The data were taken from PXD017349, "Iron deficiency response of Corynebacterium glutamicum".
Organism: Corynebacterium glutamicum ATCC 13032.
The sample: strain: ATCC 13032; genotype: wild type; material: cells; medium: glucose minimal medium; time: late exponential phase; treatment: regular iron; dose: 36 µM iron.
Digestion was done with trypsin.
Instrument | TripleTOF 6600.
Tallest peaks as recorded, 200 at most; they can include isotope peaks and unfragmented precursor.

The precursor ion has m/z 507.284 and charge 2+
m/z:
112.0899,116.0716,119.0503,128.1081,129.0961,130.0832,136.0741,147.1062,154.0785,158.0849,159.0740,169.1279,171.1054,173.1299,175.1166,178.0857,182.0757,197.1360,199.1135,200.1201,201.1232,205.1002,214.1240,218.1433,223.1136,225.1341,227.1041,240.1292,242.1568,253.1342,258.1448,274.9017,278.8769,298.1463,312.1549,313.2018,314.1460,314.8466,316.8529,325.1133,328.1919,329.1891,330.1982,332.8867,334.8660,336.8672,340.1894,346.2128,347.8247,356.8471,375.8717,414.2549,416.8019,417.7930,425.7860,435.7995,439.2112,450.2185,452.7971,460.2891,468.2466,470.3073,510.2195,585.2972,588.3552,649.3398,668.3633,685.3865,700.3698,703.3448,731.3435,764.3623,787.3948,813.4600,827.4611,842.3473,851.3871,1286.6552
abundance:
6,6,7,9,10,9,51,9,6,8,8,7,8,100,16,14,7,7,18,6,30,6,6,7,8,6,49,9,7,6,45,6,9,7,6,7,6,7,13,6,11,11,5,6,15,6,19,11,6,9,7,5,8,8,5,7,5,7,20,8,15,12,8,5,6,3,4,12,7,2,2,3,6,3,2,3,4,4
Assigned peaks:
m/z 346.2128: y(3) +QAK
m/z 685.3865: y(6) +PEI
m/z 813.4600: y(8) +GA
m/z 201.1232: b(2) +SL
m/z 258.1448: b(3) +G
m/z 668.3633: b(7)
m/z 173.1299: a(2)
m/z 340.1894: int(PEI)
m/z 468.2466: int(PEIQ)
Best candidate: SLGAPEIQAK
Reliability: 0.90
Modifications: none
Share of listed intensity explained: 29%
Bonds covered: 4 of 9
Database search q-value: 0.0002
From protein: Uncharacterized BCR (Cgl0650, Q8NSL8)
Protein positions: 190-199
Taxon: Corynebacterium glutamicum
Measured neutral mass: 1012.553 Da
Order not fixed by the main ion series: S1-L2, P5-I7, Q8-K10